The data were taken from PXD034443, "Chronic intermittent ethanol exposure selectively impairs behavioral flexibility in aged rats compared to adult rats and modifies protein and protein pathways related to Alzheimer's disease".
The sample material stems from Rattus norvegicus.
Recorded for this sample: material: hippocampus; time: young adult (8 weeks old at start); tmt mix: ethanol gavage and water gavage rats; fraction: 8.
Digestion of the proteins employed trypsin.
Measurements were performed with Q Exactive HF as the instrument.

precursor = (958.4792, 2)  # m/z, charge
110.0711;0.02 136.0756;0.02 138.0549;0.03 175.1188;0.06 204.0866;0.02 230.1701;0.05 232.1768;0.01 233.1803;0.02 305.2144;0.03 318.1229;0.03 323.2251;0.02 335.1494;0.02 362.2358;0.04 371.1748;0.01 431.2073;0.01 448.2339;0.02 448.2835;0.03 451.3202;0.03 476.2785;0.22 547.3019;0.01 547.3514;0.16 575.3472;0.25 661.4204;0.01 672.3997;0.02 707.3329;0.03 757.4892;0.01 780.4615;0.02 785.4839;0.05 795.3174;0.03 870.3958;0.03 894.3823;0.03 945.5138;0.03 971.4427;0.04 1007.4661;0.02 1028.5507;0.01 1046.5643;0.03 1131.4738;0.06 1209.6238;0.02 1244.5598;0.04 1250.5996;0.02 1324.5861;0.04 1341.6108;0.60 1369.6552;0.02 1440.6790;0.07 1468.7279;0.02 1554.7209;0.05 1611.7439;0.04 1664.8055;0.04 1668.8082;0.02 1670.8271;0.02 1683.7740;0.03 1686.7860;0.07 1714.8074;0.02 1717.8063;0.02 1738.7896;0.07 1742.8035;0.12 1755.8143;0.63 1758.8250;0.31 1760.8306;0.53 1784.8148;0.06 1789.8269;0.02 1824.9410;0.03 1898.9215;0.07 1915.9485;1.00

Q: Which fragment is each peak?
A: 1915.95: parent | 1341.61: y10 | 575.35: b3 | 476.28: b2 | 547.35: a3 | 1440.68: y11 | 1131.47: y8 | 175.12: y1 | 785.48: b5 | 1554.72: y12 | 362.24: b1 | 971.44: y7 | 1324.59: y10-17 | 1244.56: y9 | 870.40: y6 | 945.51: b6 | 305.21: intact tag | 448.28: a2 | 318.12: y2-17 | 1046.56: b7 | 795.32: int. PLC[+57.0215]TYC[+57.0215] | 707.33: y5 | 1369.66: b9 | 136.08: imm Y | 672.40: b4 | 1209.62: b8 | 448.23: y3 | 1468.73: b10 | 335.15: y2 | 371.17: int. PLC[+57.0215] | 431.21: y3-17 | 547.30: y4 | 757.49: a5 | 1028.55: b7-18

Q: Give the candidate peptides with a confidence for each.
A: [+304.2071]-GNVPLC[+57.0215]TYC[+57.0215]VIC[+57.0215]R
Estimated probability: 0.99
Also possible: -

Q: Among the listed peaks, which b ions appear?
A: b1, b2, b3, b4, b5, b6, b7, b8, b9 and b10.

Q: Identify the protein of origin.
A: Diacylglycerol kinase (Dgke, A0A096UWG9), residues 128 to 140; the same sequence is also encoded elsewhere (other genes: 1).

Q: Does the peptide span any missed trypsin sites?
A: Zero missed sites.